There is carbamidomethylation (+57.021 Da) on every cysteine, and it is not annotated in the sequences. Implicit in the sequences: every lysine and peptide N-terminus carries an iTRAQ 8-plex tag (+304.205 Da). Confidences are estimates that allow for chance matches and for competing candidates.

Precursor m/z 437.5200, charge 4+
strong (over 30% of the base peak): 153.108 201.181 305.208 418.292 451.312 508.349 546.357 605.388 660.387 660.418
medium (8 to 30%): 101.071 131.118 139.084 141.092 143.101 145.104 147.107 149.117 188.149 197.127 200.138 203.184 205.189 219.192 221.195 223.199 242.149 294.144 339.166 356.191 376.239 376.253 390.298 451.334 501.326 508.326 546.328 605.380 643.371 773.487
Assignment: LQNLQLQPGK (confidence 99%)
Modified residues: only the fixed ones
Cleavages seen: 7 of 9
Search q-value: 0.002
Protein: Sterol carrier protein 2 (SCP2, A0ABI7ZBT2)
Residues: 550-559
Measured neutral mass: 1746.051 Da
Annotated peaks:
ion	m/z
y1	451.312
y2	508.349
y3	605.388
b1	418.292
b2	546.357
b3	660.387
b4	773.487
b3-NH3	643.371
a1	390.298
QNL internal	356.191
immonium Q	101.071
cleaved tag	305.208

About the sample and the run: Sampled organism(s): Felis catus. Conditions of this sample: time: 7 days post-infection. Digestion of the proteins employed trypsin. The data come from TripleTOF 5600.